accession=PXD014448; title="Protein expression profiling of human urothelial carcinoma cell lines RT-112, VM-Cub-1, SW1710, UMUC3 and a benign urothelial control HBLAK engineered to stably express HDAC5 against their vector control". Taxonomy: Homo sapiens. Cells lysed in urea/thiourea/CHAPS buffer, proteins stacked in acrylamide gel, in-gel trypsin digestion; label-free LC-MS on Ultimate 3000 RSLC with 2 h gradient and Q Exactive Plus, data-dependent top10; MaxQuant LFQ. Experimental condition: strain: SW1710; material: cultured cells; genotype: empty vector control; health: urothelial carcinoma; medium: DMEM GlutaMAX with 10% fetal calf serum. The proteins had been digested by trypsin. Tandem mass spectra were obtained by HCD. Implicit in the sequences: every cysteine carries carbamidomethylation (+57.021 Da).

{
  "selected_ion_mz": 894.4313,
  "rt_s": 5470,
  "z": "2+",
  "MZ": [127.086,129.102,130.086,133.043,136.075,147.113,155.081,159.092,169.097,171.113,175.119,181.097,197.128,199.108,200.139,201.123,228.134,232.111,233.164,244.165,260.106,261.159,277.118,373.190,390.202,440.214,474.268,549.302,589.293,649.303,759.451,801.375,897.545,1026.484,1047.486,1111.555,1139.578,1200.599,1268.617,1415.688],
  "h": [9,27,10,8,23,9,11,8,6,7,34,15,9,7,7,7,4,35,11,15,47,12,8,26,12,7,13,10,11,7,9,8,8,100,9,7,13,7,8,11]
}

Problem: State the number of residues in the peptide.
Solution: Length: 16 residues.

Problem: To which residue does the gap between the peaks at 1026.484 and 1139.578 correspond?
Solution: Observed difference: 113.094. Matching residue: leucine or isoleucine (L/I). Residue mass: 113.084.

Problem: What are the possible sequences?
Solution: CVIFEIPGAPDDEAVR
Match probability: 0.90

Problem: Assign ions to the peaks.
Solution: [(1026.484, "y_10+"), (260.106, "b_2+"), (232.111, "a_2+"), (175.119, "y_1+"), (373.190, "b_3+"), (1139.578, "y_11+"), (474.268, "y_4+"), (390.202, "internal-IFE"), (261.159, "internal-IF"), (589.293, "y_5+"), (233.164, "internal-IF-CO"), (155.081, "internal-PG"), (1415.688, "y_13+"), (127.086, "internal-PG-CO"), (133.043, "a_1+"), (277.118, "internal-FE"), (801.375, "y_7+"), (1268.617, "y_12+"), (649.303, "b_5+"), (171.113, "internal-AV"), (169.097, "internal-AP")]

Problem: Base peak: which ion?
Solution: That peak, m/z 1026.484, is y_10+: the last 10 residues (PGAPDDEAVR), charge 1+.

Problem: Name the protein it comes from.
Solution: Splicing factor 45 (RBM17, Q96I25), residues 339 to 354.

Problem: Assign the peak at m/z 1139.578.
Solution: mz=1139.578; ion=y_11+; description=the last 11 residues (IPGAPDDEAVR), charge 1+